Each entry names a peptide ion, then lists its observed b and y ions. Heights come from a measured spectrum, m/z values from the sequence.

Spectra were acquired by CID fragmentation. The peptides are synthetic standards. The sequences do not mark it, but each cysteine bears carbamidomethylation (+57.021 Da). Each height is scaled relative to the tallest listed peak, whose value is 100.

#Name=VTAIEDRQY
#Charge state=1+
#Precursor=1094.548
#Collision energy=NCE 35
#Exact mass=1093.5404
MZ	height	assignment
385.2445	2	b4
466.2408	100	y3
514.2871	4	b5
581.2678	52	y4
629.3141	3	b6
710.3104	4	y5
785.4152	71	b7
823.3945	5	y6
894.4316	14	y7
913.4738	32	b8
995.4792	4	y8

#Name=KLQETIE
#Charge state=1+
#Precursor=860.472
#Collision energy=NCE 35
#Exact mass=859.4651
MZ	height	assignment
242.1863	1	b2
370.2449	7	b3
499.2875	11	b4
600.3351	23	b5
619.2933	6	y5
713.4192	100	b6
732.3774	6	y6

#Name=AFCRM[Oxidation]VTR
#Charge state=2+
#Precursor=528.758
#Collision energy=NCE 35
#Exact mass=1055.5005
MZ	height	assignment
175.1190	56	y1
219.1128	13	b2
268.1259	2	b4 2+
276.1666	29	y2
339.6894	10	y5 2+
341.6436	2	b5 2+
375.2350	17	y3
379.1435	39	b3
391.1778	8	b6 2+
419.7047	23	y6 2+
441.7017	12	b7 2+
493.2390	33	y7 2+
522.2704	44	y4
535.2446	21	b4
678.3716	6	y5
682.2800	11	b5
781.3484	40	b6
838.4022	18	y6
882.3961	100	b7

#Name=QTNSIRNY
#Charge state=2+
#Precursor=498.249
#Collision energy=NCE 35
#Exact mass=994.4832
MZ	height	assignment
182.0812	43	y1
230.1135	7	b2
296.1241	14	y2
383.6957	29	y6 2+
407.7119	29	b7 2+
452.2252	100	y3
565.3093	29	y4
652.3413	14	y5
766.3842	21	y6
814.4166	43	b7

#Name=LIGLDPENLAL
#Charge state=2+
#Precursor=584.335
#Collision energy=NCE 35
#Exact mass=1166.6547
MZ	height	assignment
203.1390	14	y2
284.1969	3	b3
316.2231	3	y3
397.2809	14	b4
430.2660	14	y4
512.3079	45	b5
656.3614	34	y6
738.4033	14	b7
771.3883	17	y7
852.4462	14	b8
965.5302	72	b9
1036.5674	100	b10
1054.5779	3	y10

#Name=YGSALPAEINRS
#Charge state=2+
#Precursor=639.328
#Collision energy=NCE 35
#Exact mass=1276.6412
MZ	height	assignment
308.1241	1	b3
376.1939	3	y3
379.1612	2	b4
393.7089	3	y7 2+
450.2509	1	y8 2+
489.2780	3	y4
492.2453	21	b5
586.8066	6	b11 2+
618.3206	2	y5
689.3577	2	y6
786.4105	100	y7
789.3777	2	b8
899.4945	7	y8
902.4618	1	b9
970.5316	2	y9

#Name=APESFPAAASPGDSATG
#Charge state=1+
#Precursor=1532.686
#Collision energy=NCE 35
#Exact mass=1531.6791
MZ	height	assignment
532.2402	2	b5
604.2573	40	y7
629.2930	2	b6
691.2893	16	y8
700.3301	8	b7
762.3264	3	y9
771.3672	11	b8
833.3635	3	y10
842.4043	25	b9
904.4007	1	y11
929.4363	32	b10
1001.4534	100	y12
1026.4891	2	b11
1083.5105	3	b12
1148.5219	16	y13
1198.5375	46	b13
1235.5538	11	y14
1285.5696	10	b14
1356.6067	17	b15
1364.5964	4	y15
1457.6543	17	b16
1461.6492	7	y16

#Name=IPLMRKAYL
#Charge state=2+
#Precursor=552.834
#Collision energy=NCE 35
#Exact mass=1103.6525
MZ	height	assignment
211.1441	5	b2
295.1652	7	y2
324.2282	2	b3
325.7029	1	y5 2+
391.2231	2	y6 2+
405.7545	3	b7 2+
447.7651	11	y7 2+
455.2686	1	b4
487.2862	34	b8 2+
494.2973	5	y4
496.2915	100	y8 2+
611.3698	1	b5
650.3984	4	y5
739.4647	4	b6
781.4389	6	y6
810.5018	9	b7
894.5229	13	y7
973.5652	3	b8
991.5757	5	y8

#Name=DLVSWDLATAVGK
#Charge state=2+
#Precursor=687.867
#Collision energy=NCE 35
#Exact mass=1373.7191
MZ	height	assignment
204.1343	11	y2
229.1183	15	b2
303.2027	8	y3
328.1867	18	b3
374.2398	11	y4
415.2187	10	b4
475.2875	23	y5
480.7611	1	y9 2+
524.2771	2	y10 2+
546.3246	18	y6
573.8113	19	y11 2+
601.2980	8	b5
630.3533	1	y12 2+
659.4086	12	y7
716.3250	5	b6
774.4356	39	y8
829.4091	8	b7
900.4462	16	b8
960.5149	34	y9
1001.4938	10	b9
1047.5470	100	y10
1072.5310	7	b10
1146.6154	19	y11
1171.5994	58	b11
1228.6208	2	b12

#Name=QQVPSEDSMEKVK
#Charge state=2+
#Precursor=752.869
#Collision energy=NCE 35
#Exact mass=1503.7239
MZ	height	assignment
356.1928	17	b3
575.2764	75	y10 2+
624.8107	17	y11 2+
679.8165	17	b12 2+
688.8400	17	y12 2+
721.3913	42	y6
836.4182	8	y7
1149.5457	100	y10
1248.6140	17	y11

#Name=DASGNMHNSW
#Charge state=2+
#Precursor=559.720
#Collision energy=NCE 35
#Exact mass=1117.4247
MZ	height	assignment
187.0713	12	b2
205.0972	21	y1
274.1034	8	b3
292.1292	11	y2
331.1248	3	b4
357.1372	2	b7 2+
394.6609	1	y6 2+
406.1721	4	y3
414.1587	4	b8 2+
423.1716	3	y7 2+
445.1678	8	b5
457.6747	33	b9 2+
466.6876	100	y8 2+
502.2061	16	y9 2+
543.2310	21	y4
576.2083	4	b6
674.2715	12	y5
713.2672	4	b7
788.3145	9	y6
827.3101	11	b8
845.3359	22	y7
914.3421	42	b9
932.3679	34	y8

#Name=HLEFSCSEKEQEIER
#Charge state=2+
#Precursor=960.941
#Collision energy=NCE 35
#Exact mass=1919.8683
MZ	height	assignment
304.1616	3	y2
380.1928	7	b3
417.2456	13	y3
527.2612	8	b4
546.2882	8	y4
614.2933	9	b5
624.2717	1	b10 2+
654.2985	3	y10 2+
674.3468	31	y5
688.3010	1	b11 2+
697.8145	10	y11 2+
752.8223	2	b12 2+
771.3486	15	y12 2+
774.3239	10	b6
803.3893	34	y6
809.3643	2	b13 2+
835.8699	100	y13 2+
861.3560	7	b7
873.8856	3	b14 2+
892.4120	89	y14 2+
931.4843	44	y7
990.3986	20	b8
1060.5270	17	y8
1118.4935	16	b9
1147.5590	37	y9
1247.5361	12	b10
1307.5896	31	y10
1375.5947	8	b11
1394.6216	63	y11
1504.6373	14	b12
1541.6901	64	y12
1617.7213	6	b13
1670.7327	55	y13
1746.7639	17	b14
1783.8167	4	y14

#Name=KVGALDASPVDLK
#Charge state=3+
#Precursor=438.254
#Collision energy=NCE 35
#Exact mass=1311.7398
MZ	height	assignment
147.1128	2	y1
228.1707	3	b2
260.1969	39	y2
286.1761	65	y5 2+
292.6738	5	b6 2+
328.1923	20	b7 2+
329.6921	18	y6 2+
365.2107	9	y7 2+
371.7083	51	b8 2+
375.2238	2	y3
420.2347	7	b9 2+
422.7242	7	y8 2+
469.3133	9	b5
474.2922	4	y4
527.2824	18	b11 2+
543.2955	1	y11 2+
571.3450	100	y5
583.8244	6	b12 2+
584.3402	22	b6
592.8297	2	y12 2+
655.3774	21	b7
658.3770	19	y6
729.4141	4	y7
742.4094	20	b8

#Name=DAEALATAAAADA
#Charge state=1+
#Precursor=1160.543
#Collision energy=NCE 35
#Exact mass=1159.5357
MZ	height	assignment
571.2722	3	b6
590.2780	2	y7
672.3199	5	b7
743.3570	14	b8
774.3992	1	y9
814.3941	38	b9
885.4312	69	b10
956.4683	100	b11
1071.4952	42	b12